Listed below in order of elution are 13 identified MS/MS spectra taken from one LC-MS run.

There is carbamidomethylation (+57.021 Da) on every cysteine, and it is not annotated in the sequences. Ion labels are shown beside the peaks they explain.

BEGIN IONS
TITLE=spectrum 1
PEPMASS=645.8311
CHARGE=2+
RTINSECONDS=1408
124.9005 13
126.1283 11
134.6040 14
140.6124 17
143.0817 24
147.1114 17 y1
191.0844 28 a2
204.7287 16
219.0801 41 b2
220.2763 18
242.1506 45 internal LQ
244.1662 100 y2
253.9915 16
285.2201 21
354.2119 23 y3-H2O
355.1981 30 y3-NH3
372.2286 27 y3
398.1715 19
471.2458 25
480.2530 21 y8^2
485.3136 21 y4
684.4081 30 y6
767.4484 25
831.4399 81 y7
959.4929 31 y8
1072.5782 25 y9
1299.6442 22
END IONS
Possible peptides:
  SMLQM(+15.99)QAIQPK (confident, 99%)
Mods: oxidation on M5 | Chemical formula: C54H95N15O17S2 | Calculated monoisotopic mass: 1289.6472 Da | Bonds covered: 8 of 10 | From protein: Membrane protein insertase YidC (yidC, A0A0D8FU09)

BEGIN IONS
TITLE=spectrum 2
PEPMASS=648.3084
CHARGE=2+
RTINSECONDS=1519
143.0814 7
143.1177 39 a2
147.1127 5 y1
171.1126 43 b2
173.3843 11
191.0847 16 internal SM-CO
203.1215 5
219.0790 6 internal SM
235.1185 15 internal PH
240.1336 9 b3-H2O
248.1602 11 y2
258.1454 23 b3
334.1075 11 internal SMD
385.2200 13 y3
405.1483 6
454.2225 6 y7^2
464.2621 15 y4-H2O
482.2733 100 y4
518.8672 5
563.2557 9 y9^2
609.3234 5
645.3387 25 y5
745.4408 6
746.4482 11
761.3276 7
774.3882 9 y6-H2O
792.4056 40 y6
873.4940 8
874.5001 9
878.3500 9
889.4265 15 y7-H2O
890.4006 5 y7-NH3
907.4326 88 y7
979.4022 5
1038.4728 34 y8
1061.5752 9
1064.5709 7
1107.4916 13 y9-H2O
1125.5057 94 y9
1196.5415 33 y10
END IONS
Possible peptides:
  VASMDFYPHTK (confident, 99%)
Mods: none | Chemical formula: C59H86N14O17S | Calculated monoisotopic mass: 1294.6016 Da | Bonds covered: 10 of 10 | From protein: Lipoprotein (FEAC_10140, A0A0D8FVK3)

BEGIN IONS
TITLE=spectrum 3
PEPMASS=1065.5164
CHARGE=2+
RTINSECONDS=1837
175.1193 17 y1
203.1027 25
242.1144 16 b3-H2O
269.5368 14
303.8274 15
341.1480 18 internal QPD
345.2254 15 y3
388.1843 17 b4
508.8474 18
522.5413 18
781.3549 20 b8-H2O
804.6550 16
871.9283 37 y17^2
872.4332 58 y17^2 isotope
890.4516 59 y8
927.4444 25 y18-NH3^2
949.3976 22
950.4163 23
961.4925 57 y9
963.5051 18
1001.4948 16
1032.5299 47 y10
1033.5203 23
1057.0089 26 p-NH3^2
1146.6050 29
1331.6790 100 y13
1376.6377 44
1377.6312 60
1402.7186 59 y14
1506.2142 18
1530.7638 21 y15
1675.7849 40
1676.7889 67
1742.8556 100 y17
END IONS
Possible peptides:
  TGTQPDQAGELAAGCQSLGLR (fairly confident, 90%)
Mods: only the fixed ones | Chemical formula: C86H144N28O33S | Calculated monoisotopic mass: 2129.0171 Da | Bonds covered: 9 of 20 | From protein: D-threo-3-hydroxyaspartate dehydratase (dthadh, A0A0D8FR25)

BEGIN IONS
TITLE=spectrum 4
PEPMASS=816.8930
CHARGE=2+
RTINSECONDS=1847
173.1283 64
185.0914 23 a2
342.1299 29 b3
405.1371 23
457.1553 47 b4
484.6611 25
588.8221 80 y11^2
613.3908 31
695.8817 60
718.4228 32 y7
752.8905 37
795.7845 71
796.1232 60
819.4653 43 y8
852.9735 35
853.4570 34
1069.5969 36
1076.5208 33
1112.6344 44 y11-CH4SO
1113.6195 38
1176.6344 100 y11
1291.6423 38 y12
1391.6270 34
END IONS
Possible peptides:
  DPEDPM(+15.99)LTGSLNISK (fairly confident, 90%)
Mods: oxidation on M6 | Chemical formula: C68H113N17O27S | Calculated monoisotopic mass: 1631.7713 Da | Bonds covered: 4 of 14 | From protein: Alanine dehydrogenase 1 (ald, A0A0D8FYF4)

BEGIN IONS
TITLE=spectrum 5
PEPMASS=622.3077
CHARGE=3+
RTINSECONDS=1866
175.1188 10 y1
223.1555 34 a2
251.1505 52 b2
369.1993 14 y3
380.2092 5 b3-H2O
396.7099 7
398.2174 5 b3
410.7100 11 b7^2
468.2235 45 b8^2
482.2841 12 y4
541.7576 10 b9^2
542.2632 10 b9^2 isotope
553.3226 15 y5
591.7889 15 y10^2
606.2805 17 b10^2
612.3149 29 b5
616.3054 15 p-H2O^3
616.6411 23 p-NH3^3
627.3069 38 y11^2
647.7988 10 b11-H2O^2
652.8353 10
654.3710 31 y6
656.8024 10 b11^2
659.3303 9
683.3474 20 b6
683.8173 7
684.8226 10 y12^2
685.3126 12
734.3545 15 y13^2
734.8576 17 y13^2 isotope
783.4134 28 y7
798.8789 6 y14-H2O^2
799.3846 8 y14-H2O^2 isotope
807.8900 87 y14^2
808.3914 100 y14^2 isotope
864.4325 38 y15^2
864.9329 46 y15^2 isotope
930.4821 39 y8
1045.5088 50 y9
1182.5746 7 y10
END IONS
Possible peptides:
  HLFVDAHDFETALGHR (confident, 99%)
Mods: none | Chemical formula: C84H121N25O24 | Calculated monoisotopic mass: 1863.9016 Da | Bonds covered: 14 of 15 | From protein: 50S ribosomal protein L25 (rplY, A0A0D8FUX0)

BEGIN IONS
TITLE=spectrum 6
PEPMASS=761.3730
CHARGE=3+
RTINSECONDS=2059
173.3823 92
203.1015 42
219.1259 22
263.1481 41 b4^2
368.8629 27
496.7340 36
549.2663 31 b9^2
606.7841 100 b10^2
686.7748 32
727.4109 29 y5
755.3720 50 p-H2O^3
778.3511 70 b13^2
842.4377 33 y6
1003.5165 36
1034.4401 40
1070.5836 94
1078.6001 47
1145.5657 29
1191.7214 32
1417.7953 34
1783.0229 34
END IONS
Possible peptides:
  RRPDESNLEDVEDLYLYR (fairly confident, 90%)
Mods: none | Chemical formula: C98H152N28O35 | Calculated monoisotopic mass: 2281.0975 Da | Bonds covered: 5 of 17 | From protein: RNA polymerase sigma factor (sigR, A0A0D8FUK9)

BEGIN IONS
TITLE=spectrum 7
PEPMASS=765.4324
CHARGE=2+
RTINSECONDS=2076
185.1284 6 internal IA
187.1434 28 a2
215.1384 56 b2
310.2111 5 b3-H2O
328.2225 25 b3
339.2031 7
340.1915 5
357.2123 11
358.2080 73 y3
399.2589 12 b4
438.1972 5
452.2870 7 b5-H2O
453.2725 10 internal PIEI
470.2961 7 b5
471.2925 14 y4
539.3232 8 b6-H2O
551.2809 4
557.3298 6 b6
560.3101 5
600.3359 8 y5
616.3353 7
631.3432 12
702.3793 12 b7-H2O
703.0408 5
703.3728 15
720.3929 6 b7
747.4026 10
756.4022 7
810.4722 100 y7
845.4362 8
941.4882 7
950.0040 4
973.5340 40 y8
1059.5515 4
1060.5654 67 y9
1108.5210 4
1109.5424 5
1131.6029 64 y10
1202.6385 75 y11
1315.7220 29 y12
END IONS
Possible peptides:
  TLIAASYPIEIPNK (confident, 99%)
Mods: none | Chemical formula: C71H116N16O21 | Calculated monoisotopic mass: 1528.8501 Da | Bonds covered: 9 of 13 | From protein: Uncharacterized protein (FEAC_24340, A0A0D8FRA0)

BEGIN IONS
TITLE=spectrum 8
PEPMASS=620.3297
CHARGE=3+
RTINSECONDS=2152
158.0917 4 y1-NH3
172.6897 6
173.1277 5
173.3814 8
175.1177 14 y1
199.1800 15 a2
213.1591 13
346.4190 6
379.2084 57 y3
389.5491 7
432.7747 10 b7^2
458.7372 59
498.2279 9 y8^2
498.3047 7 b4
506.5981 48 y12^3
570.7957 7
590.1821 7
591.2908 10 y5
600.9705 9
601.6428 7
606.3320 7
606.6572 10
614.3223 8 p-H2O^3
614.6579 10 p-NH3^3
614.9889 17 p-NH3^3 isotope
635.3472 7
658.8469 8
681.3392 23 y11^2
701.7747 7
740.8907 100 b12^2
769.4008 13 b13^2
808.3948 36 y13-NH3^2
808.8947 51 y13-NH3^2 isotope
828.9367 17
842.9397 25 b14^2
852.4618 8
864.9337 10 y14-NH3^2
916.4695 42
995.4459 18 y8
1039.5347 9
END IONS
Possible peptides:
  LIDRPLRPCFPDGFR (fairly confident, 90%)
Mods: only the fixed ones | Chemical formula: C84H131N25O21S | Calculated monoisotopic mass: 1857.9672 Da | Bonds covered: 7 of 14 | From protein: Polyribonucleotide nucleotidyltransferase (pnp, A0A0D8FYI0)

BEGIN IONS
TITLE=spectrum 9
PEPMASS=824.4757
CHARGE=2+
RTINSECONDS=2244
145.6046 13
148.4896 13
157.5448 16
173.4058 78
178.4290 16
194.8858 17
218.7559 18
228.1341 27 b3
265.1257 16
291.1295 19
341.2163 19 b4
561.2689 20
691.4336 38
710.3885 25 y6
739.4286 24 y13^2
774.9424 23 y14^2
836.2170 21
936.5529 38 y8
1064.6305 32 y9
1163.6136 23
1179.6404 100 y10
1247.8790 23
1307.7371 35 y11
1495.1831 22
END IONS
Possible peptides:
  VAGLKDQLLSSFTIR (confident, 99%)
Mods: none | Chemical formula: C74H126N20O22 | Calculated monoisotopic mass: 1646.9356 Da | Bonds covered: 8 of 14 | From protein: Polyphosphate kinase (ppk, A0A0D8FYC9)

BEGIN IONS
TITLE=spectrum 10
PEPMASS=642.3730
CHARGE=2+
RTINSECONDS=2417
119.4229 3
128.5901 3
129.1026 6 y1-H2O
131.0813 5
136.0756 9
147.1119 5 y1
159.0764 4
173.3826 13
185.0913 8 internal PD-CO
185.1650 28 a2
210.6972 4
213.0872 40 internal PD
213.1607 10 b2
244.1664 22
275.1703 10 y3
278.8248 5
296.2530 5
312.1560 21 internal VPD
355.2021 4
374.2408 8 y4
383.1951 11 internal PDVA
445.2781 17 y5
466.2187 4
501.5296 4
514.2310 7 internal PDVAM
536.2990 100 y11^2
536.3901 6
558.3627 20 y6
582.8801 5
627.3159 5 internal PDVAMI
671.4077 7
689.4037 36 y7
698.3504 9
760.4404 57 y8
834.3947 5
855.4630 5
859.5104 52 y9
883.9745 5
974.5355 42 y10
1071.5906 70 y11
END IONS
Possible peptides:
  LVPDVAMIAVGAK (confident, 99%)
Mods: none | Chemical formula: C58H102N14O16S | Calculated monoisotopic mass: 1282.7319 Da | Bonds covered: 10 of 12 | From protein: Pseudomonalisin (pcp2, A0A0D8FUU4)

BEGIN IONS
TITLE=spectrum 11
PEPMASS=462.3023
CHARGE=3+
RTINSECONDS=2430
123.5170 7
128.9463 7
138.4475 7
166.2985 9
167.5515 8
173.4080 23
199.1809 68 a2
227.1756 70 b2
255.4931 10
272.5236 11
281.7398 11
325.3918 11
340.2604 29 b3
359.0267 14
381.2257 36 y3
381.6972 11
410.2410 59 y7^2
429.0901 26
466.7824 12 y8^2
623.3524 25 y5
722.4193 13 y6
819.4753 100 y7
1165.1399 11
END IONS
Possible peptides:
  IILLIPVLEPHK (confident, 99%)
Mods: none | Chemical formula: C68H117N15O15 | Calculated monoisotopic mass: 1383.8854 Da | Bonds covered: 7 of 11 | From protein: Low-affinity putrescine importer PlaP (FEAC_12670, A0A0D8FUI2)

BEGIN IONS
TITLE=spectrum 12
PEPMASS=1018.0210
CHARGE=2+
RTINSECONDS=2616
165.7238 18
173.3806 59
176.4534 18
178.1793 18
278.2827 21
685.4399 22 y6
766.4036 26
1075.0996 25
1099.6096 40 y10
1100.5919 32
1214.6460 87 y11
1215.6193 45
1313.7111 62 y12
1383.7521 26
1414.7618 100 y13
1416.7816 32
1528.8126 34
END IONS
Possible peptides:
  YGGTEITVDGEDLLILNGR (fairly confident, 90%)
Mods: none | Chemical formula: C88H143N23O32 | Calculated monoisotopic mass: 2034.0269 Da | Bonds covered: 5 of 18 | From protein: Co-chaperonin GroES (groS1, A0A0D8FX15)

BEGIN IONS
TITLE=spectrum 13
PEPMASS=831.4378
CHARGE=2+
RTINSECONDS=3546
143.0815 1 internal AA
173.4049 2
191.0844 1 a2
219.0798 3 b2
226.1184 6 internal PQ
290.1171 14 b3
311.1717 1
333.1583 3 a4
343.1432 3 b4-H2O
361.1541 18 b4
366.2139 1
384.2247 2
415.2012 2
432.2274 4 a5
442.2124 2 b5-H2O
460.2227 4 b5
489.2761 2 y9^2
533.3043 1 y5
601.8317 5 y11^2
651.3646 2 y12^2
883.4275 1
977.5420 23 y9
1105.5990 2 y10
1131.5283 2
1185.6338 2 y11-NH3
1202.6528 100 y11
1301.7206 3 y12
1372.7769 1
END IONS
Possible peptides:
  SMAAVPQPSFIASSLR (fairly confident, 90%)
Mods: none | Chemical formula: C73H120N20O22S | Calculated monoisotopic mass: 1660.8607 Da | Bonds covered: 7 of 15 | From protein: AhpC/TSA family protein (FEAC_19460, A0A0D8FT96)

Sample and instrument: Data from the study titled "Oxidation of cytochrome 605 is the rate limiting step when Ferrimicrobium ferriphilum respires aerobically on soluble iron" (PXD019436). Sample source (organism): Ferrimicrobium acidiphilum DSM 19497. Sample details: strain: DSM 19497; material: cells. Digestion: trypsin. The instrument was Orbitrap Fusion, and the fragmentation method was HCD.